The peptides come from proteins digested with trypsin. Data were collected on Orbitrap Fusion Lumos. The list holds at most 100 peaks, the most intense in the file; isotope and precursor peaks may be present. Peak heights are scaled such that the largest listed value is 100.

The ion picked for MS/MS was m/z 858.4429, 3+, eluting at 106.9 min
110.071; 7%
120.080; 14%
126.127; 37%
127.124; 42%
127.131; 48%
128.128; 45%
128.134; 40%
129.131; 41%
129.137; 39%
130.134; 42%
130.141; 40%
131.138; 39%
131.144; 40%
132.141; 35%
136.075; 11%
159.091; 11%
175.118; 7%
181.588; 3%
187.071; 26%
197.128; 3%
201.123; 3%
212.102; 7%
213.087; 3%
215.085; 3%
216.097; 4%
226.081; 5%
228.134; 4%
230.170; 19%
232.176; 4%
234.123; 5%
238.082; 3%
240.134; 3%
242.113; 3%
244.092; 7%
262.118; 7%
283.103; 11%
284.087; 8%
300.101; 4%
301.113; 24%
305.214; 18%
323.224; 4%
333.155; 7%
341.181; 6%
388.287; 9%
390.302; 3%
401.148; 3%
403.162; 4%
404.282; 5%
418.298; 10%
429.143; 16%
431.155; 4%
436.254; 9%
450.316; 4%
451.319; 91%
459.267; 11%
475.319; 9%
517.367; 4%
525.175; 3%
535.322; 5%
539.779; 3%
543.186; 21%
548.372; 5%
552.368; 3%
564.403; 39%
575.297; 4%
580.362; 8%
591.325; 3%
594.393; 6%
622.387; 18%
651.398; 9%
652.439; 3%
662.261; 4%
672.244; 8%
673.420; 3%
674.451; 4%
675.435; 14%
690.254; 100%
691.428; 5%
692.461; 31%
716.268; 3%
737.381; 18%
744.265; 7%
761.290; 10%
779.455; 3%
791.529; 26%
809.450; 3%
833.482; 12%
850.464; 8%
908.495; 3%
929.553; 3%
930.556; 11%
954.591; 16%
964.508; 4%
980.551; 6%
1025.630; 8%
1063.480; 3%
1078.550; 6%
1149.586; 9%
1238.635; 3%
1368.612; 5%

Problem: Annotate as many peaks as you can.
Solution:
| m/z | ion |
|---|---|
| 451.319 | y1 +K(tmtpro) |
| 580.362 | y2 +E |
| 651.398 | y3 +A |
| 779.455 | y4 +Q |
| 908.495 | y5 +E |
| 1238.635 | y8 +GC(cam)L |
| 436.254 | b1 +(tmtpro)-M |
| 535.322 | b2 +V |
| 737.381 | b4 +SD |
| 850.464 | b5 +I |
| 964.508 | b6 +N |
| 1078.550 | b7 +N |
| 1149.586 | b8 +A |
| 403.162 | C(cam)LE internal |
| 159.091 | imm W |
| 305.214 | tag ion |
| 126.127 | tag reporter |
| 127.124 | tag reporter |
| 127.131 | tag reporter |
| 128.128 | tag reporter |
| 128.134 | tag reporter |
| 129.131 | tag reporter |
| 129.137 | tag reporter |
| 130.134 | tag reporter |
| 130.141 | tag reporter |
| 131.138 | tag reporter |
| 131.144 | tag reporter |
| 132.141 | tag reporter |

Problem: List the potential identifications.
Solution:
  (tmtpro)-MVSDINNAWGC(cam)LEQAEK(tmtpro)	fairly confident, 90%

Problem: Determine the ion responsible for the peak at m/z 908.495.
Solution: m/z 908.495 is identified as y5, representing the last 5 residues (EQAEK), charge 1+.

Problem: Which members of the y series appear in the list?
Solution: y1, y2, y3, y4, y5 and y8.

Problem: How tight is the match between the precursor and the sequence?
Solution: A theoretical m/z of 858.4376 puts the error at +6.1 ppm.